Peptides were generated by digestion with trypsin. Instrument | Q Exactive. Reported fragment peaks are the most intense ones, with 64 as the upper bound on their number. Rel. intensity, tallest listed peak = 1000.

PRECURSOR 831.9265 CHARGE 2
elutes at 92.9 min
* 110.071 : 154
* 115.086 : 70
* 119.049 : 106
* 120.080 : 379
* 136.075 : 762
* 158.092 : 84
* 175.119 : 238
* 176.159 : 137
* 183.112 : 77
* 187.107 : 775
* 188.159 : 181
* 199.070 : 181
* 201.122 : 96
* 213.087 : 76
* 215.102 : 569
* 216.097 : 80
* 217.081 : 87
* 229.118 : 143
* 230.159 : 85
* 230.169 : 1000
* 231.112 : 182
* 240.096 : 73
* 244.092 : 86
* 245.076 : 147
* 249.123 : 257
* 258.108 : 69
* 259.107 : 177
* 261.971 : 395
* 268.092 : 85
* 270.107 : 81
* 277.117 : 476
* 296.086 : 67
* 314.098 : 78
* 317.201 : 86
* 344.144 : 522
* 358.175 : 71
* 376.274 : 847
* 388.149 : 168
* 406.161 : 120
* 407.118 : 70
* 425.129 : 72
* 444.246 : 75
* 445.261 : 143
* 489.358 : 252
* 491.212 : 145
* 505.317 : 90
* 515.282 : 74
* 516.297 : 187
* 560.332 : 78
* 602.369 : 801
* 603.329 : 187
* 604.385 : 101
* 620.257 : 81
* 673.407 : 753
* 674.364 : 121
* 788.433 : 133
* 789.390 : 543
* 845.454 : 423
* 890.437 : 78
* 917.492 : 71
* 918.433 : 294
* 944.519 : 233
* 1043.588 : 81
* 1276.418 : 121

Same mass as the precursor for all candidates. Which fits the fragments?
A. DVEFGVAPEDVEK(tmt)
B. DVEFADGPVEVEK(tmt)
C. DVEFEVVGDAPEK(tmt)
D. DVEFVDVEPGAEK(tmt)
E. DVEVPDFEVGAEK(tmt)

Selected: C, DVEFEVVGDAPEK(tmt). In terms of matched b and y ions, the counts are 6 for A, 6 for B, 12 for C, 5 for D and 4 for E.

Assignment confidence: 99%
Marked peaks: 120.080 is Imm-F, 187.107 is a2, 201.122 is internal VE-CO, 215.102 is b2, 229.118 is internal VE, 230.169 is tag ion, 244.092 is internal GDA, 249.123 is internal EF-CO, 259.107 is internal EF-H2O, 277.117 is internal EF, 344.144 is b3, 376.274 is y1, 388.149 is internal EFE-H2O, 406.161 is internal EFE, 491.212 is b4, 505.317 is y2, 602.369 is y3, 620.257 is b5, 673.407 is y4, 788.433 is y5, 845.454 is y6, 944.519 is y7, 1043.588 is y8